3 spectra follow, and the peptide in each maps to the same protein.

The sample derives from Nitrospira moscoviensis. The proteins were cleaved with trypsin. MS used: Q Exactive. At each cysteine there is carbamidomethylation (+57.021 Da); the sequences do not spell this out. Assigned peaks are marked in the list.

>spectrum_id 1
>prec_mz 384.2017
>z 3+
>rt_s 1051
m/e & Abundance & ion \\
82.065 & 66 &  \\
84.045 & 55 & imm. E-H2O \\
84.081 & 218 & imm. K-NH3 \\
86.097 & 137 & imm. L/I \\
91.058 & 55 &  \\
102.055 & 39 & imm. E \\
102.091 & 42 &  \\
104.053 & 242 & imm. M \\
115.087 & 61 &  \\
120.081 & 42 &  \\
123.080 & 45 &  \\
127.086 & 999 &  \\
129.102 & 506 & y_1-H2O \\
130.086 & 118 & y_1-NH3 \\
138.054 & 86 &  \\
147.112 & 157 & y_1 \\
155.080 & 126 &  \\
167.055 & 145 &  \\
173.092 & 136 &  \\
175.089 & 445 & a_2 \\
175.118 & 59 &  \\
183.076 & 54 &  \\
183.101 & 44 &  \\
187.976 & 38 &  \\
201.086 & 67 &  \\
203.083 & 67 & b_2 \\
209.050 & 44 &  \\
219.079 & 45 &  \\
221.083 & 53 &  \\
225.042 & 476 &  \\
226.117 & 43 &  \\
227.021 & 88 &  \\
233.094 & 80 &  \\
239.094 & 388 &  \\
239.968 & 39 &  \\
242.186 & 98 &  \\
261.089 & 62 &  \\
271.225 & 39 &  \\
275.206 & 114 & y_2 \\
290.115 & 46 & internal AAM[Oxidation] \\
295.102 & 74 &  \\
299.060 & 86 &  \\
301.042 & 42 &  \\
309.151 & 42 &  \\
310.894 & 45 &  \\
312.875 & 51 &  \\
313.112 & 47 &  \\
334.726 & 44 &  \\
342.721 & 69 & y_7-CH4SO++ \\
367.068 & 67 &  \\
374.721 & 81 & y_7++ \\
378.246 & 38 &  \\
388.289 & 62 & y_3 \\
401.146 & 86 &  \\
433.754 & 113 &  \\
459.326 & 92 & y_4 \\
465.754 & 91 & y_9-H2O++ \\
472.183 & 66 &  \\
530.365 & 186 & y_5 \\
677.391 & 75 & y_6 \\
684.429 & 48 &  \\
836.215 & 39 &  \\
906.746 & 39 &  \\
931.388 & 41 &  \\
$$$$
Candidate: AMEAAM[Oxidation]AALKK (confidence 98%)

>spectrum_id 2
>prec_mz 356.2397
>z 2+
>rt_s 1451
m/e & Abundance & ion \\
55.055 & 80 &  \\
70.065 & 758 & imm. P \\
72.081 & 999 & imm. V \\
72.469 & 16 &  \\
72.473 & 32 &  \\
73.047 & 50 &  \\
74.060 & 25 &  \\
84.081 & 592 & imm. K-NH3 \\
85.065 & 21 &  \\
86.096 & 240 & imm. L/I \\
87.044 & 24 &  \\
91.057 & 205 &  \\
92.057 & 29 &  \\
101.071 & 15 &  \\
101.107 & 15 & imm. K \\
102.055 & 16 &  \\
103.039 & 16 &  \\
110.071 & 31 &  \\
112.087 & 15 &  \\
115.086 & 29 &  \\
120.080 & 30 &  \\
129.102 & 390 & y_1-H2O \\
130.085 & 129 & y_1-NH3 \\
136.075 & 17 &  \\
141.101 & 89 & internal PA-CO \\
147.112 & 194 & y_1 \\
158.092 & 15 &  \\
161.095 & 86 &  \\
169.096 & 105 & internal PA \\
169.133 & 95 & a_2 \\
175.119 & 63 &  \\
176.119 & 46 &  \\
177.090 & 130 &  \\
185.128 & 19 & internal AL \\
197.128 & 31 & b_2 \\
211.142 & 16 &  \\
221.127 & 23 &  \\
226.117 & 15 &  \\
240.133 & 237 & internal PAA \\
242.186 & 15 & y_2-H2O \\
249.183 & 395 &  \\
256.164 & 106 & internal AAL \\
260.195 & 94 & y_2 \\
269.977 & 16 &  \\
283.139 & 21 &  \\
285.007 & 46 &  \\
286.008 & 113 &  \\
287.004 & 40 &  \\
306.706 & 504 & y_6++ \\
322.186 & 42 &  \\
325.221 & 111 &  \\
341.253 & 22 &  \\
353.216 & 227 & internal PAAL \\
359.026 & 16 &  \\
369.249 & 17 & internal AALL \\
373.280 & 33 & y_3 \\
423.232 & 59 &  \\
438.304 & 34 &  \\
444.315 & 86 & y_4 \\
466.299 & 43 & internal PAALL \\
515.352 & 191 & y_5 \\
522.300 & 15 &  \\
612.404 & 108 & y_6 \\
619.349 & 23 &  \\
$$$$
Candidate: VPAALLK (confidence 99%)

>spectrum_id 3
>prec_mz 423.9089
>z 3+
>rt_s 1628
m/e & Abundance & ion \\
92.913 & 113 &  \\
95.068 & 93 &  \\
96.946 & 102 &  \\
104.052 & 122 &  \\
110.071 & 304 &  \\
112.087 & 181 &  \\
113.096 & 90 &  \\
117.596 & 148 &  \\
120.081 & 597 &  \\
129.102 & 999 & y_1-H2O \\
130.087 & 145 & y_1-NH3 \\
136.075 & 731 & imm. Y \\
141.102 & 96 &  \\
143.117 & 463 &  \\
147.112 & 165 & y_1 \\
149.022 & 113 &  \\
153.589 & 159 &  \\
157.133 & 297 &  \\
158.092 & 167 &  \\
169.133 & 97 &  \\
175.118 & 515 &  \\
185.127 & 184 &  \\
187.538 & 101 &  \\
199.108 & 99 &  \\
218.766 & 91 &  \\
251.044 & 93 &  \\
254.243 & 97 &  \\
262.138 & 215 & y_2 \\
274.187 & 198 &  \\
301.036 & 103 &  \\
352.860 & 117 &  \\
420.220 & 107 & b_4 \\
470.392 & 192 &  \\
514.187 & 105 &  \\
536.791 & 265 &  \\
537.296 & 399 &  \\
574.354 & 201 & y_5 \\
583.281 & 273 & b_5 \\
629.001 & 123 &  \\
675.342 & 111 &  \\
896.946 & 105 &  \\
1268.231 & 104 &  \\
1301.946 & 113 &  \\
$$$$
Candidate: KGYAYLALKDK (confidence 99%)

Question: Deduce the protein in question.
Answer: Putative Tol-Pal system protein YbgF (Modular protein) (NITMOv2_3694, A0A0K2GGL8).

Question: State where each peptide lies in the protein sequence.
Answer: AMEAAMAALKK (156-166), VPAALLK (478-484), KGYAYLALKDK (485-495).

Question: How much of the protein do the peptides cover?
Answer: 29 of 529 residues covered (5%).